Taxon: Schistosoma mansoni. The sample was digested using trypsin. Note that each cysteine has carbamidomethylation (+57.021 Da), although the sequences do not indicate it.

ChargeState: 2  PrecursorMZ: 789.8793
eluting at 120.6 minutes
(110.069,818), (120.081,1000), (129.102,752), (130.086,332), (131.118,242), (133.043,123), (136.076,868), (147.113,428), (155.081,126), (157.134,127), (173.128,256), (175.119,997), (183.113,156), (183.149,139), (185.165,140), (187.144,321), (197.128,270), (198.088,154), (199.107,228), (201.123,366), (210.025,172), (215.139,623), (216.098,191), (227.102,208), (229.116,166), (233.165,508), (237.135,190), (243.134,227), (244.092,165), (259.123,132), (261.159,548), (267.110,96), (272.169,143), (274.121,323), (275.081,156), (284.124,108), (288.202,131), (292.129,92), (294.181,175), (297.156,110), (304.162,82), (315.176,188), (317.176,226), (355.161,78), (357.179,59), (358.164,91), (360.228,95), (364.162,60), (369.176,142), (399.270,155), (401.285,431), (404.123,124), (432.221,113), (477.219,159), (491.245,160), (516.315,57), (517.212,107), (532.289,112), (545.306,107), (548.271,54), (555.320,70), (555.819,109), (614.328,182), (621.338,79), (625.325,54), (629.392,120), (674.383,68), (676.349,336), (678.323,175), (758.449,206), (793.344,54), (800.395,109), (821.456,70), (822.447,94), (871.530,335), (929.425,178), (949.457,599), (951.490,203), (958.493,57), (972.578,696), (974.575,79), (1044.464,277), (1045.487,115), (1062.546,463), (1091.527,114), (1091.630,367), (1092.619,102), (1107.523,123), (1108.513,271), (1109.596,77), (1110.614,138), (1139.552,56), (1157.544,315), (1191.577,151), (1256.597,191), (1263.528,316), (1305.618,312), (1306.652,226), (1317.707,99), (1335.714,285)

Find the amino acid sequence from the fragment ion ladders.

For the precursor at m/z 789.8793 in charge state 2+, the neutral mass is 1577.744 Da.

Reading from the C-terminal end, the y series starts at water plus a proton (19.018):
y1 175.119: +156.101 = R
y2 304.162: +129.043 = E
y3 432.221: +128.059 = Q
y4 545.306: +113.085 = L/I
y5 676.349: +131.043 = M
y7 949.457: +273.108 = a mass that would fit C(+57.02) + L/I, or S + W
y8 1062.546: +113.089 = L/I
y9 1191.577: +129.031 = E
y10 1305.618: +114.041 = N
Gap from the last y ion to MH+: 273.13 = a mass that would fit C(+57.02) + L/I

Start at 1.007 (a proton) and follow the b series from the N-terminus:
b2 274.121: +273.114 = a mass that would fit C(+57.02) + L/I, or S + W
b4 517.212: +243.091 = a mass that would fit D + Q, or E + N, or G + W

Partial sequence: [273.114 Da]NEL[273.108 Da]MLQER. Mass does not tell L from I, so L stands for either.

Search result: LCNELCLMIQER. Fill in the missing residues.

273.114 = LC[Carbamidomethyl] (calculated 273.115)
273.108 = C[Carbamidomethyl]L (calculated 273.115)
Total: 1577.736 Da calculated, 1577.744 Da from the precursor.

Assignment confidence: 99%
Interpreted peaks: 133.043 (C(cam) immonium) | 175.119 (y1+) | 274.121 (b2+) | 304.162 (y2+) | 432.221 (y3+) | 517.212 (b4+) | 545.306 (y4+) | 676.349 (y5+) | 949.457 (y7+) | 1062.546 (y8+) | 1191.577 (y9+) | 1305.618 (y10+)
Further peaks fit a co-eluting peptide: ELPEHTLELDLIR, charge 2, m/z 789.43; its peaks: 243.134 (b2+) | 288.202 (y2+) | 401.285 (y3+) | 516.315 (y4+) | 871.530 (y7+) | 972.578 (y8+)